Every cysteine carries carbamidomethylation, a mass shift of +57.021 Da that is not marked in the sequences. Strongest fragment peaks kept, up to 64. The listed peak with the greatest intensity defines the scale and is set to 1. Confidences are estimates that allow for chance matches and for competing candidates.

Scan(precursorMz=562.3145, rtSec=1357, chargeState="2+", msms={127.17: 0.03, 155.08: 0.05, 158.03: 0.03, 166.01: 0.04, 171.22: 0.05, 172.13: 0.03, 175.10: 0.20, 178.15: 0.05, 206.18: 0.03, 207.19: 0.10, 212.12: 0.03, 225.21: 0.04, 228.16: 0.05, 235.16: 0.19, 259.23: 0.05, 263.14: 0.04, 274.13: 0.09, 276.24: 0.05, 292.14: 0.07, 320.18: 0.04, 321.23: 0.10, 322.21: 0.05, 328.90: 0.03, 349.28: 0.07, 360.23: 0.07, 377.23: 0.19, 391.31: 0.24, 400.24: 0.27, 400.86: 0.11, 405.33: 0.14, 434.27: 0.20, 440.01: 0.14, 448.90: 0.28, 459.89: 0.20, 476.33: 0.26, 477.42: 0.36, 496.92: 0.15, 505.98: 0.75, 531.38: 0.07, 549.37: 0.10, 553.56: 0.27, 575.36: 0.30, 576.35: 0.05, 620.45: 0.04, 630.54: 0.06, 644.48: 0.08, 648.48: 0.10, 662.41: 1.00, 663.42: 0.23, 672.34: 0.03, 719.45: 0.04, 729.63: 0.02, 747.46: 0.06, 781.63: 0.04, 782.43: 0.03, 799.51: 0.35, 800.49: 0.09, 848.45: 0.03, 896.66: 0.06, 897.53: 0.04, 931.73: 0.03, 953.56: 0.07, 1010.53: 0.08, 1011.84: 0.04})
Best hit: LGGPHSVVTTR
Certainty: confident
PTMs: none
Molecular formula: C48H82N16O15
Precursor error: -0.1 ppm
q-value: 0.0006
Protein: Autophagy-related protein 27 (FOXG_11124, A0A0J9WQN5)
Organism: Fusarium oxysporum
Order taken from the database: none
Peak identities:
mz,ion
175.10,y1 +R
276.24,y2 +T
377.23,y3 +T
476.33,y4 +V
575.36,y5 +V
662.41,y6 +S
799.51,y7 +H
400.24,y7²⁺
896.66,y8 +P
448.90,y8²⁺
953.56,y9 +G
477.42,y9²⁺
1010.53,y10 +G
505.98,y10²⁺
171.22,b2 +LG
228.16,b3 +G
549.37,b6 +PHS
648.48,b7 +V
747.46,b8 +V
848.45,b9 +T
158.03,y1-NH3
259.23,y2-NH3
360.23,y3-NH3
644.48,y6-H2O
391.31,y7-H2O²⁺
440.01,y8-H2O²⁺
496.92,y10-H2O²⁺
531.38,b6-H2O
434.27,a5
620.45,a7
719.45,a8
553.56,precursor-H2O²⁺
576.35,y5 M+1
663.42,y6 M+1
800.49,y7 M+1
897.53,y8 M+1

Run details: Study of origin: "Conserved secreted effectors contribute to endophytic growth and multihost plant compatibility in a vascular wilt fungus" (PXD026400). Sample organism: Fusarium oxysporum f. sp. lycopersici 4287. The study looks for fungal effectors (Early Root Compatibility effectors) that Fusarium oxysporum secretes during early growth on host and non-host plant roots. Secreted proteins were profiled by LC-MS/MS from apoplastic fluid of infected tomato roots or from fungal culture filtrate. Only one run, likely a culture filtrate sample, is included here. Apoplastic fluid or culture filtrate concentrated on 3 kDa cutoff Amicon columns, separated by SDS-PAGE, gel pieces excised and in-gel trypsin digested; LC-MS/MS on LTQ Orbitrap Elite. Conditions of this sample: strain: 4287; extract: secreted proteins, 3 kDa cutoff concentrate, in-gel trypsin digest. Cleavage enzyme: trypsin. Instrument: LTQ Orbitrap Elite. Low-resolution MS/MS; allow 0.5 m/z on fragment masses.